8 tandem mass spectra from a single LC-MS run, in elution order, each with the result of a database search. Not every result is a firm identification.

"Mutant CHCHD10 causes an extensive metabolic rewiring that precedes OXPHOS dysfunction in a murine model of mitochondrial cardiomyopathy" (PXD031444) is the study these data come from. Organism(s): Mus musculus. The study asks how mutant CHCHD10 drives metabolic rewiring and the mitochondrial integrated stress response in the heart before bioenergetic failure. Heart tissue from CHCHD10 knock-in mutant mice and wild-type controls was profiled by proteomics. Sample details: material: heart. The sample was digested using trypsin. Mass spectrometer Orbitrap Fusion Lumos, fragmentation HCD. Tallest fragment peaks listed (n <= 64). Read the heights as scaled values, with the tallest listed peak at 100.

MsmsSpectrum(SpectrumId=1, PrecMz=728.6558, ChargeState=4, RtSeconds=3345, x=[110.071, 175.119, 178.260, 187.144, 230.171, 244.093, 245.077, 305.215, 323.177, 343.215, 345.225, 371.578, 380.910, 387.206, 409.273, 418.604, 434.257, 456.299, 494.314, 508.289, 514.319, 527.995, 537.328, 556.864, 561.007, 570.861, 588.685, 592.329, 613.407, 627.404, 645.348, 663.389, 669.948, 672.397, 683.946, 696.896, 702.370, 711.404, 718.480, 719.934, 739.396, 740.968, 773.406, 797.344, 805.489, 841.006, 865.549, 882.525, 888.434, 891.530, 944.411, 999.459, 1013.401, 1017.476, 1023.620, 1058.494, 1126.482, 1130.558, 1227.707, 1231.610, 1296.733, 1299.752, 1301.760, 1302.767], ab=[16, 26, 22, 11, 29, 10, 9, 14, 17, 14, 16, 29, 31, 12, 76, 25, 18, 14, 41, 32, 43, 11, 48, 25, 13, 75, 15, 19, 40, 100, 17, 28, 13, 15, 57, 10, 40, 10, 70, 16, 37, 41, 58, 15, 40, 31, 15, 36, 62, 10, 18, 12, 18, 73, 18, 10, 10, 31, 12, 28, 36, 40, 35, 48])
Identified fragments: [(175.119, "y1"), (345.225, "y3"), (508.289, "y4"), (645.348, "y5"), (323.177, "y5²⁺"), (702.370, "y6"), (773.406, "y7"), (387.206, "y7²⁺"), (888.434, "y8"), (1017.476, "y9"), (1130.558, "y10"), (1231.610, "y11"), (514.319, "b3²⁺"), (343.215, "b3³⁺"), (570.861, "b4²⁺"), (380.910, "b4³⁺"), (627.404, "b5²⁺"), (418.604, "b5³⁺"), (683.946, "b6²⁺"), (456.299, "b6³⁺"), (740.968, "b7²⁺"), (494.314, "b7³⁺"), (805.489, "b8²⁺"), (537.328, "b8³⁺"), (841.006, "b9²⁺"), (561.007, "b9³⁺"), (891.530, "b10²⁺"), (999.459, "y9-H2O"), (882.525, "b10-H2O²⁺"), (244.093, "internal NE"), (245.077, "internal ED"), (110.071, "imm H"), (305.215, "cleaved tag")]
Best hit: (tmtpro)-K(tmtpro)H(ox)HLIINEATLEDAGHYAVR
Certainty: 35%
Lower-ranked matches: (tmtpro)-K(tmtpro)HH(ox)LIINEATLEDAGHYAVR, probability 35%; another sequence or form, probability 30%

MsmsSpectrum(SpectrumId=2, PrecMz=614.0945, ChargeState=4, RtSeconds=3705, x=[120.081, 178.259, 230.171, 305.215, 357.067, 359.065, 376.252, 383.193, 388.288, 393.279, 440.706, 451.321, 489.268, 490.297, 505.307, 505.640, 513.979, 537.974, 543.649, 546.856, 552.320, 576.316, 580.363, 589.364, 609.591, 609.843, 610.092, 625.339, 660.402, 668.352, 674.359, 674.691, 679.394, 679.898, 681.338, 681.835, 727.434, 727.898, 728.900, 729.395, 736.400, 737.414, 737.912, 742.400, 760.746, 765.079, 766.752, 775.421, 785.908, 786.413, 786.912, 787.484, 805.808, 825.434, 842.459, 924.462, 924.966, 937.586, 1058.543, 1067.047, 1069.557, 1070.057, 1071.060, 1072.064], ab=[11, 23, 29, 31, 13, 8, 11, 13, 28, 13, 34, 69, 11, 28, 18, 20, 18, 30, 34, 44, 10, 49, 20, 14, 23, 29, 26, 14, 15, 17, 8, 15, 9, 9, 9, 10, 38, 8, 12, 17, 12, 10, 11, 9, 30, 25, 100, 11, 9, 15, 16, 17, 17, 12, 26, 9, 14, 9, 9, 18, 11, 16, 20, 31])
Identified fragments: [(451.321, "y1"), (580.363, "y2"), (727.434, "y3"), (440.706, "y4²⁺"), (681.338, "y9²⁺"), (376.252, "b1"), (490.297, "b2"), (589.364, "b3"), (660.402, "b4"), (546.856, "b5²⁺"), (787.484, "b10²⁺"), (609.591, "precursor-H2O⁴⁺"), (609.843, "precursor-NH3⁴⁺"), (120.081, "imm F"), (305.215, "cleaved tag"), (610.092, "precursor-NH3⁴⁺+i"), (681.835, "y9²⁺+i")]
Best hit: (tmtpro)-ANVAK(tmtpro)PGLVDDFEK(tmtpro) + a calcium ion in place of two protons (+37.947 Da) (site open)
Certainty: 90%

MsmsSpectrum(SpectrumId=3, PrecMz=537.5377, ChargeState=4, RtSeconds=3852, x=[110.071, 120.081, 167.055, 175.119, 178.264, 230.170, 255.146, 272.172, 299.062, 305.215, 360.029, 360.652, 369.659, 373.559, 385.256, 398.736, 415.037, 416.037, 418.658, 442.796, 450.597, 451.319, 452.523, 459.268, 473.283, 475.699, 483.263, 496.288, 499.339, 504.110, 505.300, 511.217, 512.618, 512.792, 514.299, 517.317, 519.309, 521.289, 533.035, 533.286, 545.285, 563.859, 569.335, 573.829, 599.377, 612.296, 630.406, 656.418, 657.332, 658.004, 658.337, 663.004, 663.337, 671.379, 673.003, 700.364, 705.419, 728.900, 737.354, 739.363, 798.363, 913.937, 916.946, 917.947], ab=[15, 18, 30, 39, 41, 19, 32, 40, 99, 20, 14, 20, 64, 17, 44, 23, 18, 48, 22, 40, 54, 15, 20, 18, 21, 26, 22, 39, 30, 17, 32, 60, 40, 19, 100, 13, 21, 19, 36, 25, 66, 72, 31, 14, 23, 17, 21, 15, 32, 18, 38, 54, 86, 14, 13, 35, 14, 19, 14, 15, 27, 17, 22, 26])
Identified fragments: [(175.119, "y1"), (272.172, "y2"), (385.256, "y3"), (514.299, "y4"), (369.659, "y6²⁺"), (475.699, "y8²⁺"), (511.217, "y9²⁺"), (442.796, "b2²⁺"), (499.339, "b3²⁺"), (563.859, "b4²⁺"), (599.377, "b5²⁺"), (705.419, "b7²⁺"), (255.146, "y2-NH3"), (496.288, "y4-H2O"), (360.652, "y6-H2O²⁺"), (418.658, "y7-NH3²⁺"), (533.035, "precursor-H2O⁴⁺"), (533.286, "precursor-NH3⁴⁺"), (120.081, "imm F"), (305.215, "cleaved tag")]
Best hit: (tmtpro)-FK(tmtpro)LEAPDADELPR and a calcium ion in place of two protons (+37.947 Da), position not fixed by the fragments
Certainty: 90%

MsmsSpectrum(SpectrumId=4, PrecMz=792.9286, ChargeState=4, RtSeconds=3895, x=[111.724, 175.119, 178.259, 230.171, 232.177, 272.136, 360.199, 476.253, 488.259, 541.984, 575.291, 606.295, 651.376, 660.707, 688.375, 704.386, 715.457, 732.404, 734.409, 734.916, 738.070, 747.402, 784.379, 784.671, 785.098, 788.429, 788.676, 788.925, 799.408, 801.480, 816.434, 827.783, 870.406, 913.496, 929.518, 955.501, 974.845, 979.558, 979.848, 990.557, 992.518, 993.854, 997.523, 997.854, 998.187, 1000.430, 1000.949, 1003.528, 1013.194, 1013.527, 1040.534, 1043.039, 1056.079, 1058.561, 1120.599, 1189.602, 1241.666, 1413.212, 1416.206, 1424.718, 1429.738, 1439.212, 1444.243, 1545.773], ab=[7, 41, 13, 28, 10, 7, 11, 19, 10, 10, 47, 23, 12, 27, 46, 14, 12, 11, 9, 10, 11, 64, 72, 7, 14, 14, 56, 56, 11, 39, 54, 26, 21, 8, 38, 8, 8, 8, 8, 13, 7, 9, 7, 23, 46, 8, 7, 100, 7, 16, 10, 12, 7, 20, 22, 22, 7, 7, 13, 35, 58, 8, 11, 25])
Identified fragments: [(175.119, "y1"), (360.199, "y3"), (488.259, "y4"), (575.291, "y5"), (688.375, "y6"), (816.434, "y7"), (929.518, "y8"), (1058.561, "y9"), (1189.602, "y10"), (1545.773, "y13"), (870.406, "y15²⁺"), (715.457, "b4²⁺"), (541.984, "b6³⁺"), (990.557, "b9²⁺"), (660.707, "b9³⁺"), (1056.079, "b10²⁺"), (704.386, "b10³⁺"), (1120.599, "b11²⁺"), (747.402, "b11³⁺"), (785.098, "b12³⁺"), (827.783, "b13³⁺"), (272.136, "y2-NH3"), (799.408, "y7-NH3"), (788.429, "precursor-H2O⁴⁺"), (788.676, "precursor-NH3⁴⁺"), (788.925, "precursor-NH3⁴⁺+i")]
Best hit: (tmtpro)-K(tmtpro)K(tmtpro)MEGDLNEMEIQLSQANR plus a sodium ion in place of a proton (+21.982 Da), site not determined
Certainty: 90%

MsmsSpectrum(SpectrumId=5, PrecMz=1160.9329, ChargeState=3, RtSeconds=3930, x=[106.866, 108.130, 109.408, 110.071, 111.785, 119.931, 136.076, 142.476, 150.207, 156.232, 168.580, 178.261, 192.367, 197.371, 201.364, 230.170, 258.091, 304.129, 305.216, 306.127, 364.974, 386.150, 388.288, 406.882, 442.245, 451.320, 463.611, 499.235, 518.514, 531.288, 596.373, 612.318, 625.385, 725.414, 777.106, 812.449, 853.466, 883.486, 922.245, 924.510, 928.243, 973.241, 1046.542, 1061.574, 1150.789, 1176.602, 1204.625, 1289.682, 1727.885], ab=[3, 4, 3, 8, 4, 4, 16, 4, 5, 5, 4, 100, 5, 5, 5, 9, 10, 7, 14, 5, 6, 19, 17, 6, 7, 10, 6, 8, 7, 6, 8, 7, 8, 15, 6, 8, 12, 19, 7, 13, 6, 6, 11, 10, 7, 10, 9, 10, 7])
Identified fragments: [(451.320, "y1"), (625.385, "y3"), (853.466, "y5"), (924.510, "y6"), (1061.574, "y7"), (531.288, "y7²⁺"), (1176.602, "y8"), (1289.682, "y9"), (596.373, "b2"), (725.414, "b3"), (812.449, "b4"), (883.486, "b5"), (442.245, "b5²⁺"), (1046.542, "b6"), (1204.625, "b8"), (386.150, "internal PC(cam)Q"), (499.235, "internal PC(cam)QL"), (612.318, "internal PC(cam)QLL"), (110.071, "imm H"), (136.076, "imm Y"), (305.216, "cleaved tag")]
Best hit: K(tmtpro)YESAYGTQFTPC(cam)QLLLDHANNSSK(tmtpro)
Certainty: 95%
Formula: C141[13C]14H240N36[15N]4O48S; Calculated monoisotopic mass: 3479.7640 Da; Precursor mass error: +3.7 ppm; Explained intensity: 47%; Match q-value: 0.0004

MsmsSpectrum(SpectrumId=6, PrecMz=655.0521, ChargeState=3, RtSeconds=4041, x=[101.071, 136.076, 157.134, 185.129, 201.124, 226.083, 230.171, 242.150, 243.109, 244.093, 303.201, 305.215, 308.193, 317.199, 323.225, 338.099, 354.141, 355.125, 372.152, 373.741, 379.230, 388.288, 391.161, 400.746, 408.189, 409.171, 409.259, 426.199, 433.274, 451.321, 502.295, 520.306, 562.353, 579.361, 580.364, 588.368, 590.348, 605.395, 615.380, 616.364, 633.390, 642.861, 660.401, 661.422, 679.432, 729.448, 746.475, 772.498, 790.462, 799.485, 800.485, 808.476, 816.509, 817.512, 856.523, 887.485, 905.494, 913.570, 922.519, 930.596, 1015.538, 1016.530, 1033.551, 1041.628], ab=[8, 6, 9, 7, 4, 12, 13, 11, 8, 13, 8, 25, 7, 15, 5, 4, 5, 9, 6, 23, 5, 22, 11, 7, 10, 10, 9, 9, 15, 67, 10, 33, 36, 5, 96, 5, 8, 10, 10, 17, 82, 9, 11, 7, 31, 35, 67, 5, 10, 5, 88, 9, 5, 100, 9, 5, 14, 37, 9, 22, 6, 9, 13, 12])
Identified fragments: [(451.321, "y1"), (580.364, "y2"), (679.432, "y3"), (808.476, "y4"), (922.519, "y5"), (1033.551, "y6"), (433.274, "b1"), (520.306, "b2"), (633.390, "b3"), (746.475, "b4"), (817.512, "b5"), (930.596, "b6"), (1041.628, "b7"), (562.353, "y2-H2O"), (661.422, "y3-H2O"), (790.462, "y4-H2O"), (905.494, "y5-NH3"), (1015.538, "y6-H2O"), (1016.530, "y6-NH3"), (502.295, "b2-H2O"), (615.380, "b3-H2O"), (616.364, "b3-NH3"), (729.448, "b4-NH3"), (800.485, "b5-NH3"), (913.570, "b6-NH3"), (605.395, "a3"), (157.134, "internal LA-CO"), (185.129, "internal LA"), (201.124, "internal SI"), (226.083, "internal Q(-nh3)N"), (244.093, "internal NE"), (355.125, "internal Q(-nh3)NE"), (101.071, "imm Q"), (305.215, "cleaved tag")]
Best hit: (tmtpro)-QSILAIQ(-nh3)NEVEK(tmtpro)
Certainty: 55%
Lower-ranked matches: (tmtpro)-QSILAIQN(-nh3)EVEK(tmtpro), probability 20%; another sequence or form, probability 25%

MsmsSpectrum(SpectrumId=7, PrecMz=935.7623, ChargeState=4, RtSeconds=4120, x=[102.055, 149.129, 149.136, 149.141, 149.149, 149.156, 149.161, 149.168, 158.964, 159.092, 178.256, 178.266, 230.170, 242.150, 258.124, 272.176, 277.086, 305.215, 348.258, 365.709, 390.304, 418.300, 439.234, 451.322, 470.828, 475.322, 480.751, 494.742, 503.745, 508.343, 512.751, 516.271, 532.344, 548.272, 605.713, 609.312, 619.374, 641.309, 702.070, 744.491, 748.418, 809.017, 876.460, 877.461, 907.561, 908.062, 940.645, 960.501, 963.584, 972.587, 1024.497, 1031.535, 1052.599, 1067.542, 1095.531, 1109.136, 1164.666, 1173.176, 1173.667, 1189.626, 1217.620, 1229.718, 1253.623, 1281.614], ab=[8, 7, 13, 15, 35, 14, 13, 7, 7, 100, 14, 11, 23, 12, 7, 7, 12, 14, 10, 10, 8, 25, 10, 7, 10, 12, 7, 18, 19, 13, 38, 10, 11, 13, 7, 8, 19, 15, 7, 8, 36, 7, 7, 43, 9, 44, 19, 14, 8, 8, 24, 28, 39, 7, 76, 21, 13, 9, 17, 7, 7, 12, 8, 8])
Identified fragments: [(451.322, "y1"), (508.343, "y2"), (940.645, "y3"), (470.828, "y3²⁺"), (744.491, "y5²⁺"), (809.017, "y6²⁺"), (908.062, "y8²⁺"), (605.713, "y8³⁺"), (972.587, "y9²⁺"), (1052.599, "y10²⁺"), (702.070, "y10³⁺"), (1109.136, "y11²⁺"), (1173.176, "y12²⁺"), (1229.718, "y13²⁺"), (418.300, "b1"), (475.322, "b2"), (532.344, "b3"), (619.374, "b4"), (748.418, "b5"), (877.461, "b6"), (1024.497, "b7"), (1095.531, "b8"), (1281.614, "b9"), (963.584, "y9-H2O²⁺"), (1164.666, "y12-NH3²⁺"), (960.501, "b7-CH4SO"), (1031.535, "b8-CH4SO"), (1217.620, "b9-CH4SO"), (390.304, "a1"), (1067.542, "a8"), (1253.623, "a9"), (242.150, "internal LQ"), (258.124, "internal AW"), (277.086, "internal EM(ox)"), (102.055, "imm E"), (159.092, "imm W"), (305.215, "cleaved tag"), (1173.667, "y12²⁺+i")]
Best hit: (tmtpro)-IGGSEEM(ox)AWLQIC(cam)EPTEK(tmtpro)DK(tmtpro)GK(tmtpro) picked at isotope +1
Certainty: 99%
Formula: C139[13C]28H272N32[15N]8O50S2; Calculated monoisotopic mass: 3738.0115 Da; Explained intensity: 68%; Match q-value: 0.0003

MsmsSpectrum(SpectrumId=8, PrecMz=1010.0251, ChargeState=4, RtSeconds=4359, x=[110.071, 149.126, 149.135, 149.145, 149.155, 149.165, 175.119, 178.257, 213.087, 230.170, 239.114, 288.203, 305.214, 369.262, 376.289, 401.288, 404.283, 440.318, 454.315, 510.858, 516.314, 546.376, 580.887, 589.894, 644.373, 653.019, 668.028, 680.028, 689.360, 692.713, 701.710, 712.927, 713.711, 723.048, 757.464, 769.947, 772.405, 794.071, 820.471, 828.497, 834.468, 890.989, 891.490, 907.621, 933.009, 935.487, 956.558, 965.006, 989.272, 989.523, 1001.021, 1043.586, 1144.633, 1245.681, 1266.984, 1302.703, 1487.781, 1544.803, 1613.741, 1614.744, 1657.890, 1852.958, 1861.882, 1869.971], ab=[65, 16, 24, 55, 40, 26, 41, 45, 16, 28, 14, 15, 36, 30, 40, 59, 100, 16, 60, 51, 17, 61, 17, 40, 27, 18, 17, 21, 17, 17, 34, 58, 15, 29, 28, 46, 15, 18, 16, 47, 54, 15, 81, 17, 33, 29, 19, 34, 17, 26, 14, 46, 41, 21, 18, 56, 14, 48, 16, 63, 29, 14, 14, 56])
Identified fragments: [(175.119, "y1"), (288.203, "y2"), (401.288, "y3"), (516.314, "y4"), (644.373, "y5"), (757.464, "y6"), (828.497, "y7"), (956.558, "y8"), (1043.586, "y9"), (1144.633, "y10"), (1245.681, "y11"), (1302.703, "y12"), (1487.781, "y14"), (1544.803, "y15"), (1657.890, "y16"), (1869.971, "y18"), (935.487, "y18²⁺"), (369.262, "b1²⁺"), (907.621, "b3"), (454.315, "b3²⁺"), (510.858, "b4²⁺"), (546.376, "b5²⁺"), (589.894, "b6²⁺"), (712.927, "b8²⁺"), (769.947, "b9²⁺"), (834.468, "b10²⁺"), (891.490, "b11²⁺"), (965.006, "b12²⁺"), (689.360, "b13³⁺"), (723.048, "b14³⁺"), (1852.958, "y18-NH3"), (580.887, "b6-H2O²⁺"), (213.087, "internal PD"), (239.114, "internal HT"), (110.071, "imm H"), (305.214, "cleaved tag")]
Best hit: (tmtpro)-K(tmtpro)AVLASMDNENM(ox)HTPDIGGQGTTSQAIQDIIR picked at isotope +1
Certainty: 95%
Formula: C157[13C]14H285N45[15N]4O58S2; Calculated monoisotopic mass: 4035.0651 Da; Explained intensity: 63%; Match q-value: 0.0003